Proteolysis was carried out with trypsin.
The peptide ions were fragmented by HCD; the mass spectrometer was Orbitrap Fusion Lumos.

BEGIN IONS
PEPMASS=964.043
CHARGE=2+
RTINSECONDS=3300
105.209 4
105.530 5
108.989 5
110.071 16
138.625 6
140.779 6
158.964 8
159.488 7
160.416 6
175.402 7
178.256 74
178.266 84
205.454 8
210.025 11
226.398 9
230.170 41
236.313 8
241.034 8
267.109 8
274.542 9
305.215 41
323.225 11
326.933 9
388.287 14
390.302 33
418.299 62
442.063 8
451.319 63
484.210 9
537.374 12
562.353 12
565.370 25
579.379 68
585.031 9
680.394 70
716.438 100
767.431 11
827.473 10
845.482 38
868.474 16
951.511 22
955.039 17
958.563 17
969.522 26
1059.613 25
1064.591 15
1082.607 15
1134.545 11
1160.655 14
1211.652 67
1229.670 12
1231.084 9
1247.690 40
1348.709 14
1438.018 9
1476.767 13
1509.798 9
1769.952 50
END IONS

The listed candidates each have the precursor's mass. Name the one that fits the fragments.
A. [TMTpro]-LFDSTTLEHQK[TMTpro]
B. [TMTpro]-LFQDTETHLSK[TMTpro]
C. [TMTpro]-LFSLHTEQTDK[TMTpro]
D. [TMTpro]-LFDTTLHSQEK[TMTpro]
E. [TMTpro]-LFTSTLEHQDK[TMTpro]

Answer: A

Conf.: secure
Assignments: 110.071 -> immonium H | 267.109 -> internal-EH | 305.215 -> tag ion | 390.302 -> a1 | 418.299 -> b1 | 451.319 -> y1 | 537.374 -> a2 | 562.353 -> y2-NH3 | 565.370 -> b2 | 579.379 -> y2 | 680.394 -> b3 | 716.438 -> y3 | 767.431 -> b4 | 827.473 -> y4-H2O | 845.482 -> y4 | 868.474 -> b5 | 951.511 -> b6-H2O | 955.039 -> p-H2O^2 | 958.563 -> y5 | 969.522 -> b6 | 1059.613 -> y6 | 1064.591 -> b7-H2O | 1082.607 -> b7 | 1160.655 -> y7 | 1211.652 -> b8 | 1247.690 -> y8 | 1348.709 -> b9 | 1476.767 -> b10 | 1509.798 -> y10